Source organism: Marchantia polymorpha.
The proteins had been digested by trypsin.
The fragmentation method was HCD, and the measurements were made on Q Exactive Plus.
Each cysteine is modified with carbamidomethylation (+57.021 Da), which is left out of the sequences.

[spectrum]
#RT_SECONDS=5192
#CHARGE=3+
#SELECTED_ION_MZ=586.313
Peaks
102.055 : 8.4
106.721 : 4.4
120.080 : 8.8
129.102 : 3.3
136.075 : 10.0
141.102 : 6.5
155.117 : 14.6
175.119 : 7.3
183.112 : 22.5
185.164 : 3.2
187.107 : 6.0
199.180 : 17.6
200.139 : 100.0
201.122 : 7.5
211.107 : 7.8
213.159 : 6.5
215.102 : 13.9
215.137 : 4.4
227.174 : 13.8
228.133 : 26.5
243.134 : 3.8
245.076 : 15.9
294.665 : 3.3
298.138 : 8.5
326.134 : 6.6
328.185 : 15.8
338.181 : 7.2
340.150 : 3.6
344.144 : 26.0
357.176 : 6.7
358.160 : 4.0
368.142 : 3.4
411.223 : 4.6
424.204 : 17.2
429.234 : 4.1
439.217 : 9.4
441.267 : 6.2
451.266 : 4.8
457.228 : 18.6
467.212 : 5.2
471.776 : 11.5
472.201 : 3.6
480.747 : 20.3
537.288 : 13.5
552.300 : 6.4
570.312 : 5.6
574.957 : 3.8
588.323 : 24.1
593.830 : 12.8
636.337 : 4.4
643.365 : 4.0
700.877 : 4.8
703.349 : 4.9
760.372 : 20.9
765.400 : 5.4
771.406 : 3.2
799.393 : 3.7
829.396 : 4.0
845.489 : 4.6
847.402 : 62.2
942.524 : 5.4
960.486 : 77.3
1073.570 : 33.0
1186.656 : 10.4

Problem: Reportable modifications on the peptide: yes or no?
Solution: Negative.

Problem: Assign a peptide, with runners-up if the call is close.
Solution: NLEDVLILSGDHLYR
Match probability: 99%

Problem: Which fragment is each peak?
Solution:
  102.055 imm(E)
  136.075 imm(Y)
  175.119 y1
  183.112 int LS-H2O
  185.164 int VL-CO
  187.107 int DV-CO
  199.180 int LI-CO
  200.139 a2
  201.122 int LS
  211.107 b2-NH3
  213.159 int VL
  215.102 int DV
  215.137 int LE-CO
  227.174 int LI
  228.133 b2
  243.134 int LE
  245.076 int ED
  294.665 y4++
  326.134 int EDV-H2O
  328.185 int DVL
  338.181 y2
  340.150 b3-NH3
  344.144 int EDV
  357.176 b3
  358.160 int LED
  424.204 y7++
  441.267 int DVLI
  451.266 y3
  457.228 int LEDV
  472.201 b4
  480.747 y8++
  537.288 y9++
  570.312 y4-H2O
  588.323 y4
  593.830 y10++
  643.365 y11++
  700.877 y12++
  703.349 y5
  760.372 y6
  765.400 y13++
  829.396 y7-H2O
  847.402 y7
  960.486 y8
  1073.570 y9
  1186.656 y10

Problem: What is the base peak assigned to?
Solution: m/z 200.139: a2, the first 2 residues (NL), charge 1+, minus CO.

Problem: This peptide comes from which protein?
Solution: glucose-1-phosphate adenylyltransferase (AXG93_4080s1120, A0A176VWH1), residues 272 to 286.

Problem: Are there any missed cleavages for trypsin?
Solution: Missed cleavages: none.